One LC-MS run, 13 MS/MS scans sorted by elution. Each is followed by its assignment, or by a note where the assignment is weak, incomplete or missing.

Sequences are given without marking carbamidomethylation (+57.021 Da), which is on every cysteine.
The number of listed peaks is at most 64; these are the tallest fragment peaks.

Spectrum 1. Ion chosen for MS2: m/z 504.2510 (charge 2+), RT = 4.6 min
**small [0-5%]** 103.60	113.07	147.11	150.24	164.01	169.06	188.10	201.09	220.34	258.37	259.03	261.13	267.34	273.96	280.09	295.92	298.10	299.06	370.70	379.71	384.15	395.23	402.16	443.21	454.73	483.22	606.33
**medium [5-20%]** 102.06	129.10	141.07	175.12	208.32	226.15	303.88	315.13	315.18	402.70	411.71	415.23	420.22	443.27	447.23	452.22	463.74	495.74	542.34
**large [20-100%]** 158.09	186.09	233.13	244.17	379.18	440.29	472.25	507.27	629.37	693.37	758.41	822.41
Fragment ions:
| m/z | ion |
|---|---|
| 102.06 | Imm-E |
| 158.09 | a(2) |
| 169.06 | b(2)-NH3 |
| 175.12 | y(1) |
| 186.09 | b(2) |
| 298.10 | b(3)-NH3 |
| 315.13 | b(3) |
| 315.18 | y(3)-CH4SO |
| 379.18 | y(3) |
| 379.71 | y(7)-CH4SO++ |
| 384.15 | b(4)-H2O |
| 402.16 | b(4) |
| 402.70 | y(7)-H2O++ |
| 411.71 | y(7)++ |
| 415.23 | y(8)-CH4SO++ |
| 443.27 | y(4)-CH4SO |
| 447.23 | y(8)++ |
| 472.25 | precursor-CH4SO++ |
| 483.22 | b(5)-H2O |
| 495.74 | precursor-NH3++ |
| 507.27 | y(4) |
| 542.34 | y(5)-CH4SO |
| 606.33 | y(5) |
| 629.37 | y(6)-CH4SO |
| 693.37 | y(6) |
| 758.41 | y(7)-CH4SO |
| 822.41 | y(7) |
Rank 1: NAESVKGM[Oxidation]R
Estimated confidence: 99%

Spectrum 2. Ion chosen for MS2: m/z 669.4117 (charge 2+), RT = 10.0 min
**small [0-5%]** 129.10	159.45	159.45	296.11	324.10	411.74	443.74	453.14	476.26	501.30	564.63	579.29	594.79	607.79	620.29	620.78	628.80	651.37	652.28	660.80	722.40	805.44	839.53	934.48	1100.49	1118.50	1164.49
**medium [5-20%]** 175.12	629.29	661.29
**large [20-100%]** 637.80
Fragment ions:
| m/z | ion |
|---|---|
| 129.10 | y(1)-H2O |
| 501.30 | y(4) |
| 839.53 | y(7) |
Rank 1: KEQIPLKPKEK
Estimated confidence: 60%

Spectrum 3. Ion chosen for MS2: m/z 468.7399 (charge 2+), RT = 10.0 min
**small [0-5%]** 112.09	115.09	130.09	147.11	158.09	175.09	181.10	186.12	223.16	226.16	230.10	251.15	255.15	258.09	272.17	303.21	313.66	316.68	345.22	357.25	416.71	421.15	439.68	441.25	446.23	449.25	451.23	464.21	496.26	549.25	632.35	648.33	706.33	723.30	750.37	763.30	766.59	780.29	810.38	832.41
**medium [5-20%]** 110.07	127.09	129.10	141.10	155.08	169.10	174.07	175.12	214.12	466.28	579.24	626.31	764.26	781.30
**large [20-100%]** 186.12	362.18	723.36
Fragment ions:
| m/z | ion |
|---|---|
| 112.09 | Imm-R-NH3 |
| 158.09 | y(1)-NH3 |
| 175.12 | y(1) |
| 186.12 | a(2) |
| 214.12 | b(2) |
| 230.10 | int PC-CO |
| 258.09 | int PC |
| 303.21 | y(2) |
| 313.66 | y(4)++ |
| 362.18 | y(5)++ |
| 421.15 | int PCY |
| 449.25 | y(3)-NH3 |
| 466.28 | y(3) |
| 549.25 | int PCYK |
| 626.31 | y(4) |
| 706.33 | y(5)-NH3 |
| 723.36 | y(5) |
Rank 1: NVPCYKR
Estimated confidence: 99%

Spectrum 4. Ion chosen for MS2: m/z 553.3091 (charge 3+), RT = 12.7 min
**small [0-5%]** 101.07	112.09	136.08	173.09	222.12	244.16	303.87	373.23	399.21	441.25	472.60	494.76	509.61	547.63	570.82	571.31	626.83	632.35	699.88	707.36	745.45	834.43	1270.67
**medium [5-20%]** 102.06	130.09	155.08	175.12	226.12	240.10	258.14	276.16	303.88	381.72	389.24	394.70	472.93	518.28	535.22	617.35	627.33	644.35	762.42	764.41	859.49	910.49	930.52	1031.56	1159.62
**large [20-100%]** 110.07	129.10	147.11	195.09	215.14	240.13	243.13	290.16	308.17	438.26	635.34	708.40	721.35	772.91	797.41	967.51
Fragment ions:
| m/z | ion |
|---|---|
| 101.07 | Imm-Q |
| 102.06 | Imm-E |
| 129.10 | y(1)-H2O |
| 130.09 | y(1)-NH3 |
| 147.11 | y(1) |
| 215.14 | a(2) |
| 243.13 | b(2) |
| 258.14 | y(2)-H2O |
| 276.16 | y(2) |
| 373.23 | y(6)++ |
| 389.24 | y(3) |
| 472.60 | y(12)+++ |
| 472.93 | y(12)+++ isotope |
| 518.28 | y(4) |
| 547.63 | precursor-NH3+++ |
| 570.82 | b(10)++ |
| 571.31 | y(10)-H2O++ |
| 617.35 | y(5) |
| 626.83 | b(11)-NH3++ |
| 635.34 | b(11)++ |
| 644.35 | y(11)++ |
| 699.88 | y(12)-NH3++ |
| 708.40 | y(12)++ |
| 745.45 | y(6) |
| 764.41 | y(13)-NH3++ |
| 772.91 | y(13)++ |
| 859.49 | y(7) |
| 930.52 | y(8) |
| 1031.56 | y(9) |
| 1159.62 | y(10) |
| 1270.67 | y(11)-NH3 |
Rank 1: LEKQQTANKVEIEK
Estimated confidence: 99%

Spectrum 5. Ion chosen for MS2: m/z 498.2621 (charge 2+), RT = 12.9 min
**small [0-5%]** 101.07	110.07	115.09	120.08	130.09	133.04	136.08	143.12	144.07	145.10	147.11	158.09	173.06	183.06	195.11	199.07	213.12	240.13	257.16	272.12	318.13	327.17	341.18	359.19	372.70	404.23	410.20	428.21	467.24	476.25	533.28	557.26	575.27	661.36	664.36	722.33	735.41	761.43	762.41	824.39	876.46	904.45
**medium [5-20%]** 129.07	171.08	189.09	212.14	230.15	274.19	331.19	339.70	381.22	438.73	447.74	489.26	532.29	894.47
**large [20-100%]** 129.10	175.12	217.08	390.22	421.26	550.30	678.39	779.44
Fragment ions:
| m/z | ion |
|---|---|
| 120.08 | Imm-F |
| 158.09 | y(1)-NH3 |
| 175.12 | y(1) |
| 189.09 | a(2) |
| 199.07 | b(2)-H2O |
| 212.14 | int TK-H2O |
| 217.08 | b(2) |
| 230.15 | int TK |
| 257.16 | y(2)-NH3 |
| 274.19 | y(2) |
| 318.13 | b(3) |
| 331.19 | y(5)-NH3++ |
| 339.70 | y(5)++ |
| 341.18 | int TKE-H2O |
| 359.19 | int TKE |
| 381.22 | y(6)-H2O++ |
| 390.22 | y(6)++ |
| 404.23 | y(3)-NH3 |
| 421.26 | y(3) |
| 428.21 | b(4)-H2O |
| 438.73 | y(7)-H2O++ |
| 447.74 | y(7)++ |
| 489.26 | precursor-H2O++ |
| 532.29 | y(4)-H2O |
| 533.28 | y(4)-NH3 |
| 550.30 | y(4) |
| 557.26 | b(5)-H2O |
| 575.27 | b(5) |
| 661.36 | y(5)-NH3 |
| 678.39 | y(5) |
| 722.33 | b(6) |
| 761.43 | y(6)-H2O |
| 762.41 | y(6)-NH3 |
| 779.44 | y(6) |
| 876.46 | y(7)-H2O |
| 894.47 | y(7) |
Rank 1: TDTKEFVR
Estimated confidence: 99%

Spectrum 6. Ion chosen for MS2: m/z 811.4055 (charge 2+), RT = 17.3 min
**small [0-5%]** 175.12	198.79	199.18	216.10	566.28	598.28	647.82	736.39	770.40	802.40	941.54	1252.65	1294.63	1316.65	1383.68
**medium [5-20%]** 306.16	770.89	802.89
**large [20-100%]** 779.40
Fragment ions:
| m/z | ion |
|---|---|
| 175.12 | y(1) |
| 199.18 | a(2) |
| 306.16 | y(2) |
| 566.28 | y(9)-CH4SO++ |
| 598.28 | y(9)++ |
| 779.40 | precursor-CH4SO++ |
| 802.40 | precursor-H2O++ |
| 802.89 | precursor-NH3++ |
| 1252.65 | b(11)-CH4SO |
| 1316.65 | b(11) |
Rank 1: LLAEKEREM[Oxidation]AEMR
Estimated confidence: 90%

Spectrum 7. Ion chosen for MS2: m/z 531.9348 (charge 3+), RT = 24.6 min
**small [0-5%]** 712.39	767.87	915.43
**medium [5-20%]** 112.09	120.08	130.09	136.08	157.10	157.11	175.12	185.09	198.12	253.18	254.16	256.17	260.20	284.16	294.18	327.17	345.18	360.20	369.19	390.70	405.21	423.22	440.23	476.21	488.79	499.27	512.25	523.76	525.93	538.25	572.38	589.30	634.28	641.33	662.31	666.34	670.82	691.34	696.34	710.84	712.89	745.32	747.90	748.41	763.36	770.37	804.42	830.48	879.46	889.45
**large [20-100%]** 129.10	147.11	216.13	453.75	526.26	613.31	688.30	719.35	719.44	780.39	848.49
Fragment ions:
| m/z | ion |
|---|---|
| 112.09 | Imm-R-NH3 |
| 120.08 | Imm-F |
| 136.08 | Imm-Y |
| 157.11 | y(1)-H2O |
| 175.12 | y(1) |
| 254.16 | b(2) |
| 360.20 | y(4) |
| 369.19 | b(3) |
| 453.75 | y(9)++ |
| 499.27 | y(5)-NH3 |
| 525.93 | precursor-H2O+++ |
| 526.26 | precursor-NH3+++ |
| 613.31 | y(12)++ |
| 662.31 | y(13)-NH3++ |
| 670.82 | y(13)++ |
| 688.30 | b(6) |
| 710.84 | y(14)-NH3++ |
| 719.35 | y(14)++ |
| 745.32 | b(7) |
| 915.43 | b(9) |
Rank 1: RPDGFDGLGYRGGAR
Estimated confidence: 99%
Probably co-isolated: SKEFAQIIK, 2+, precursor 532.31. Ions: y(1) 147.11, b(2) 216.13, y(2) 260.20, b(3) 345.18, y(5) 572.38, b(6) 691.34, y(6) 719.44, b(7) 804.42, y(7) 848.49

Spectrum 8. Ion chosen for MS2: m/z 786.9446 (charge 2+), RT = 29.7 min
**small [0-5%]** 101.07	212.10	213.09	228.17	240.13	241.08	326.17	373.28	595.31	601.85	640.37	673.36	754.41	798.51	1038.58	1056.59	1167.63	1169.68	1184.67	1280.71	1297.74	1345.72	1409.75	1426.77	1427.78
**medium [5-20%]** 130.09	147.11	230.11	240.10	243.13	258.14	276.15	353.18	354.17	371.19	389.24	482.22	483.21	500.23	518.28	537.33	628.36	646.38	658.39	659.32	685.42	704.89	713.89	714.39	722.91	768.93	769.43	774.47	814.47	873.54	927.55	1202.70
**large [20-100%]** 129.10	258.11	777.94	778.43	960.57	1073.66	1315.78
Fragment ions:
| m/z | ion |
|---|---|
| 101.07 | a(1) |
| 129.10 | y(1)-H2O |
| 130.09 | y(1)-NH3 |
| 147.11 | y(1) |
| 228.17 | int VK |
| 230.11 | a(2) |
| 240.10 | b(2)-H2O |
| 241.08 | b(2)-NH3 |
| 243.13 | int EL |
| 258.11 | b(2) |
| 258.14 | y(2)-H2O |
| 276.15 | y(2) |
| 353.18 | b(3)-H2O |
| 354.17 | b(3)-NH3 |
| 371.19 | b(3) |
| 389.24 | y(3) |
| 482.22 | b(4)-H2O |
| 483.21 | b(4)-NH3 |
| 500.23 | b(4) |
| 518.28 | y(4) |
| 537.33 | y(9)++ |
| 595.31 | b(5)-H2O |
| 601.85 | y(10)++ |
| 628.36 | y(5)-H2O |
| 640.37 | b(11)-H2O++ |
| 646.38 | y(5) |
| 658.39 | y(11)++ |
| 704.89 | b(12)-H2O++ |
| 713.89 | b(12)++ |
| 722.91 | y(12)++ |
| 774.47 | y(6) |
| 777.94 | precursor-H2O++ |
| 778.43 | precursor-NH3++ |
| 873.54 | y(7) |
| 960.57 | y(8) |
| 1038.58 | b(9)-NH3 |
| 1073.66 | y(9) |
| 1167.63 | b(10)-NH3 |
| 1202.70 | y(10) |
| 1280.71 | b(11)-NH3 |
| 1297.74 | b(11) |
| 1315.78 | y(11) |
| 1409.75 | b(12)-NH3 |
| 1426.77 | b(12) |
| 1427.78 | b(12) isotope |
Rank 1: QELELSVKKELEK
Estimated confidence: 99%

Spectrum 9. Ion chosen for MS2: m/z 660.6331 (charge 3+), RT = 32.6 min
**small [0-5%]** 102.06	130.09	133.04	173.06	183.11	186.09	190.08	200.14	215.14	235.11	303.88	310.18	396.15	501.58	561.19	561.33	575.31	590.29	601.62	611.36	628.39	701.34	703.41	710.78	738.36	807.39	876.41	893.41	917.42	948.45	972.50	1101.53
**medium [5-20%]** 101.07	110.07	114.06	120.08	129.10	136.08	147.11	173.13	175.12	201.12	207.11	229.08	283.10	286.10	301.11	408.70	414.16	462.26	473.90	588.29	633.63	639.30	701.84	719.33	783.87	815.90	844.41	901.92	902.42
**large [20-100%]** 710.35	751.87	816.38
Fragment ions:
| m/z | ion |
|---|---|
| 101.07 | Imm-Q |
| 110.07 | Imm-H |
| 114.06 | b(1) |
| 120.08 | Imm-F |
| 133.04 | Imm-C(cam) |
| 136.08 | Imm-Y |
| 173.06 | int DG |
| 175.12 | y(1) |
| 186.09 | int GQ |
| 207.11 | int FS-CO |
| 229.08 | b(2) |
| 235.11 | int FS |
| 286.10 | b(3) |
| 301.11 | int DGQ |
| 396.15 | b(4)-H2O |
| 414.16 | b(4) |
| 561.19 | b(5) |
| 588.29 | y(9)++ |
| 611.36 | y(5)-NH3 |
| 628.39 | y(5) |
| 639.30 | precursor-CH4SO+++ |
| 701.34 | y(11)-H2O++ |
| 701.84 | y(11)-NH3++ |
| 710.35 | y(11)++ |
| 751.87 | y(12)-CH4SO++ |
| 783.87 | y(12)++ |
| 844.41 | y(14)-CH4SO++ |
| 876.41 | y(14)++ |
Rank 1: [Acetyl]-ADGQM[Oxidation]PFSCHYPSRLR
Estimated confidence: 99%

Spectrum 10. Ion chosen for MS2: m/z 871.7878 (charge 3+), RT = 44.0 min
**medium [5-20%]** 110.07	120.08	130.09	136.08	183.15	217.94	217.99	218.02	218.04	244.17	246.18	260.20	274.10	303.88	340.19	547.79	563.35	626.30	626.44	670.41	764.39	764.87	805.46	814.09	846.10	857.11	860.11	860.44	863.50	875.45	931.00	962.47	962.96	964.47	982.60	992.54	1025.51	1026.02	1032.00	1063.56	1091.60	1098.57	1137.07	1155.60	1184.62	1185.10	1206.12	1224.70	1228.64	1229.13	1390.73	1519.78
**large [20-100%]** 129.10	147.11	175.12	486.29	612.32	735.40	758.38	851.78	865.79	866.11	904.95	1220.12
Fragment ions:
| m/z | ion |
|---|---|
| 110.07 | Imm-H |
| 175.12 | y(1) |
| 547.79 | y(9)++ |
| 612.32 | y(10)++ |
| 626.30 | y(5) |
| 805.46 | b(7) |
| 865.79 | precursor-H2O+++ |
| 866.11 | precursor-NH3+++ |
| 904.95 | y(15)++ |
| 962.47 | y(16)++ |
| 964.47 | y(8)-NH3 |
| 1032.00 | y(17)-NH3++ |
| 1098.57 | b(19)++ |
| 1137.07 | y(19)-NH3++ |
| 1155.60 | b(20)++ |
| 1220.12 | b(21)++ |
| 1390.73 | b(12) |
| 1519.78 | b(13) |
Rank 1: [Gln->pyro-Glu]-QLVPIRDQSLQEELARQHANER
Estimated confidence: 90%

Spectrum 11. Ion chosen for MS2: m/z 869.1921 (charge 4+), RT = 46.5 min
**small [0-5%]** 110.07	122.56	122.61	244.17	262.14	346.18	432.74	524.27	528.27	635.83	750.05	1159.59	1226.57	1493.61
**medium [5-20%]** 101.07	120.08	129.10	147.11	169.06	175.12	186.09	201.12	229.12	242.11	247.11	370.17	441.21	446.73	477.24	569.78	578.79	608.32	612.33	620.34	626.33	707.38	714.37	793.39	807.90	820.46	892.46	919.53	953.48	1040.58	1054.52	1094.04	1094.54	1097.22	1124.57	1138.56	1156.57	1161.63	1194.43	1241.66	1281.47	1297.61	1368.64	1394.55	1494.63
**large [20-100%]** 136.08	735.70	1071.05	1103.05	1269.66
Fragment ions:
| m/z | ion |
|---|---|
| 101.07 | Imm-Q |
| 129.10 | y(1)-H2O |
| 136.08 | Imm-Y |
| 147.11 | y(1) |
| 169.06 | b(2)-NH3 |
| 186.09 | b(2) |
| 201.12 | int SL |
| 446.73 | b(8)++ |
| 528.27 | b(9)++ |
| 569.78 | b(10)-H2O++ |
| 578.79 | b(10)++ |
| 608.32 | int PREPQ |
| 620.34 | y(5) |
| 626.33 | b(11)-H2O++ |
| 707.38 | int PREPQV |
| 735.70 | y(19)+++ |
| 793.39 | b(7) |
| 820.46 | y(7) |
| 892.46 | b(8) |
| 919.53 | y(8) |
| 953.48 | y(16)-H2O++ |
| 1054.52 | y(18)++ |
| 1071.05 | y(19)-CH4SO++ |
| 1094.04 | y(19)-H2O++ |
| 1094.54 | y(19)-NH3++ |
| 1103.05 | y(19)++ |
| 1138.56 | b(10)-H2O |
| 1156.57 | b(10) |
| 1159.59 | y(20)++ |
| 1161.63 | y(10) |
| 1241.66 | a(11) |
| 1269.66 | b(11) |
Rank 1: GQPREPQVYTLPPSQEEM[Oxidation]TKNQVSLTCLVK
Estimated confidence: 90%

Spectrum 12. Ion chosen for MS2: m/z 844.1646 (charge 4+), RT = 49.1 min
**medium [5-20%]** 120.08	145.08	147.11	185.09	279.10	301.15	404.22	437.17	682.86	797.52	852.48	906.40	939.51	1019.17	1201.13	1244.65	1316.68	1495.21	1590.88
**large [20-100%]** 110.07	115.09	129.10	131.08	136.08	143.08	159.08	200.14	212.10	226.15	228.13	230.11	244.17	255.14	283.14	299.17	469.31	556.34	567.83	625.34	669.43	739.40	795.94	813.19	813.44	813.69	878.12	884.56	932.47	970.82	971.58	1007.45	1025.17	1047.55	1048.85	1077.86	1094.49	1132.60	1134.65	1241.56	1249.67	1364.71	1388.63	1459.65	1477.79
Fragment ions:
| m/z | ion |
|---|---|
| 110.07 | Imm-H |
| 115.09 | a(2) |
| 129.10 | y(1)-H2O |
| 131.08 | int AS-CO |
| 136.08 | Imm-Y |
| 143.08 | b(2) |
| 147.11 | y(1) |
| 159.08 | int AS |
| 185.09 | int SP |
| 212.10 | b(3)-H2O |
| 226.15 | y(2)-H2O |
| 230.11 | b(3) |
| 244.17 | y(2) |
| 279.10 | int YD |
| 283.14 | b(4)-H2O |
| 301.15 | b(4) |
| 437.17 | int SAYD |
| 469.31 | y(4) |
| 556.34 | y(5) |
| 567.83 | y(10)++ |
| 625.34 | y(11)++ |
| 669.43 | y(6) |
| 682.86 | y(12)++ |
| 739.40 | y(13)++ |
| 795.94 | y(14)++ |
| 797.52 | y(7) |
| 852.48 | y(15)++ |
| 878.12 | y(25)+++ |
| 884.56 | y(8) |
| 932.47 | y(26)+++ |
| 939.51 | y(17)++ |
| 970.82 | y(27)+++ |
| 971.58 | y(9) |
| 1025.17 | y(28)+++ |
| 1047.55 | y(19)++ |
| 1048.85 | y(29)+++ |
| 1077.86 | y(30)+++ |
| 1132.60 | y(21)++ |
| 1134.65 | y(10) |
| 1201.13 | y(22)++ |
| 1244.65 | y(23)++ |
| 1249.67 | y(11) |
| 1316.68 | y(25)++ |
| 1364.71 | y(12) |
| 1477.79 | y(13) |
| 1590.88 | y(14) |
Rank 1: AASAYDYGSSHGLTDSSLLLDDYSSKLSPKPK
Estimated confidence: 99%

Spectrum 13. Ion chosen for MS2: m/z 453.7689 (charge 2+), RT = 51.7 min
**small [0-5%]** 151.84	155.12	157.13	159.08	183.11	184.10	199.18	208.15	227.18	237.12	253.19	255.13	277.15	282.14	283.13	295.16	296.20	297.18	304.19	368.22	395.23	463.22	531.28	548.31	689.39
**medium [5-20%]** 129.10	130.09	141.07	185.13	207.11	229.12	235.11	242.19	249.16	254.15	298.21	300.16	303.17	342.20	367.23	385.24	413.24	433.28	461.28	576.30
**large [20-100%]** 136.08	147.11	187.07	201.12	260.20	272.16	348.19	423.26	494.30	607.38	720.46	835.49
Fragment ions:
| m/z | ion |
|---|---|
| 129.10 | y(1)-H2O |
| 130.09 | y(1)-NH3 |
| 136.08 | Imm-Y |
| 147.11 | y(1) |
| 157.13 | int IA-CO |
| 159.08 | a(2) |
| 185.13 | int IA |
| 187.07 | b(2) |
| 199.18 | int LI-CO |
| 201.12 | int DL-CO |
| 207.11 | int AY-CO |
| 227.18 | int LI |
| 229.12 | int DL |
| 235.11 | int AY |
| 242.19 | y(2)-H2O |
| 249.16 | int YL-CO |
| 260.20 | y(2) |
| 272.16 | a(3) |
| 277.15 | int YL |
| 282.14 | b(3)-H2O |
| 298.21 | int LIA |
| 300.16 | b(3) |
| 304.19 | y(5)++ |
| 342.20 | int DLI |
| 348.19 | int IAY |
| 385.24 | a(4) |
| 395.23 | b(4)-H2O |
| 413.24 | b(4) |
| 423.26 | y(3) |
| 461.28 | int LIAY |
| 494.30 | y(4) |
| 607.38 | y(5) |
| 720.46 | y(6) |
| 835.49 | y(7) |
Rank 1: ADLIAYLK
Estimated confidence: 99%

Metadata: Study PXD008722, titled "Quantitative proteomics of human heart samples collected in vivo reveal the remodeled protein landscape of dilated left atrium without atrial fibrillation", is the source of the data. The specimen is from Homo sapiens. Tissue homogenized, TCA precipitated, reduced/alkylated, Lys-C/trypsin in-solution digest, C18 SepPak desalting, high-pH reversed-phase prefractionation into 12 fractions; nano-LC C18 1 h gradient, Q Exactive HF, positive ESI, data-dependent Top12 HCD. Experimental condition: material: right atrium biopsy; clinical group: mitral valve regurgitation; fraction: 1. enzyme=trypsin. Peptide fragmentation: HCD.